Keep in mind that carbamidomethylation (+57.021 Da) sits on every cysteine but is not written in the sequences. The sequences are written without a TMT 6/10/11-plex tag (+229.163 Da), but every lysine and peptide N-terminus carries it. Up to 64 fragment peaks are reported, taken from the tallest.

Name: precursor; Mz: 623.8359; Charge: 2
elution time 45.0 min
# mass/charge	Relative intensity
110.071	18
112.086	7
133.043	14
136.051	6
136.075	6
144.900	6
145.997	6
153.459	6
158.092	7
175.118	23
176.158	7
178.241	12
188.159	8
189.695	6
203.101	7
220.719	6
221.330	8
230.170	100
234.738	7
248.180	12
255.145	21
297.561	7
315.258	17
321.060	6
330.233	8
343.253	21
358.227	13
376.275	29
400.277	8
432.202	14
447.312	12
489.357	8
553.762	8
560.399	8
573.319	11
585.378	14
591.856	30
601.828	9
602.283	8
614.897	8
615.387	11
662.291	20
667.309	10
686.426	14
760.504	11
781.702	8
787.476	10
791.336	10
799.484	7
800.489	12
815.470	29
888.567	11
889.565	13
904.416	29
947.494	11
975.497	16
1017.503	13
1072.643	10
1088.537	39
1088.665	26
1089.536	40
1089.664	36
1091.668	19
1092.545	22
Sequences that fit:
- LLETECPR, secure, 99%
Monoisotopic mass: 1245.6590 Da | Precursor error: -1.4 ppm | Matched intensity: 38% | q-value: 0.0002 | Taxon: Felis catus | Neutral mass: 1245.657 Da
Ion assignments:
m/z 112.086: R-NH3 immonium
m/z 133.043: C(cam) immonium
m/z 158.092: y1-NH3
m/z 175.118: y1
m/z 230.170: tag ion
m/z 255.145: y2-NH3
m/z 315.258: a1
m/z 343.253: b1
m/z 432.202: y3
m/z 585.378: b3
m/z 662.291: y5
m/z 686.426: b4
m/z 787.476: a5
m/z 791.336: y6
m/z 815.470: b5
m/z 904.416: y7
m/z 975.497: b6

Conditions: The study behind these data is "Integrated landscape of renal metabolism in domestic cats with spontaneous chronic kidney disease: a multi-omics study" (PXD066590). Taxon: Felis catus. Conditions of this sample: material: kidney cortex. Digestion of the proteins employed trypsin. Instrument = Orbitrap Fusion Lumos.